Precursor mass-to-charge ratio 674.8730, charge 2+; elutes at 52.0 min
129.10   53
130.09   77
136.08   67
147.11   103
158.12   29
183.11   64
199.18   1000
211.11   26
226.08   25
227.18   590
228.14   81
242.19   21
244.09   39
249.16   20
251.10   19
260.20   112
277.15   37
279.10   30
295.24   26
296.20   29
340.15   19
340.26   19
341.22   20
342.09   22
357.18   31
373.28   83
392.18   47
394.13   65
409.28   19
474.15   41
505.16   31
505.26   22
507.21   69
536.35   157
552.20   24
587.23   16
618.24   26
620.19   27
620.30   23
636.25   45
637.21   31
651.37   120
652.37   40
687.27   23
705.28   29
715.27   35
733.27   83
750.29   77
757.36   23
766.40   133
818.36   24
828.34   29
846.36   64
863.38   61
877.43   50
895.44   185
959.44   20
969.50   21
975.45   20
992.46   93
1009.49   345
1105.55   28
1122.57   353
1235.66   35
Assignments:
199.18	a2
227.18	b2
1122.57	y9
1009.49	y8
895.44	y7
536.35	y4
766.40	y6
651.37	y5
260.20	y2
147.11	y1
992.46	y8-NH3
373.28	y3
228.14	internal LN
130.09	y1-NH3
507.21	internal DDYL
136.08	imm(Y)
394.13	internal DDY
129.10	y1-H2O
877.43	y7-H2O
392.18	internal DYL
474.15	internal NEDD
244.09	internal NE
277.15	internal YL
1235.66	y10
357.18	internal LNE
279.10	internal DY
1105.55	y9-NH3
226.08	internal NE-H2O
242.19	y2-H2O
249.16	internal YL-CO
341.22	internal LLN
959.44	b8-NH3
340.26	b3
251.10	internal DY-CO
Leading candidate: LLLNEDDYLIK (prob. 99%)
Molecular formula: C62H101N13O20
Error: +2.1 ppm
Cleavages seen: 10 of 10
From protein: Enhancer of polycomb homolog 2 (EPC2, Q52LR7)
Protein's organism: Homo sapiens
Observed mass: 1347.731 Da

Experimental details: The material is from Homo sapiens. Proteolysis: trypsin. The peptide ions were fragmented by HCD.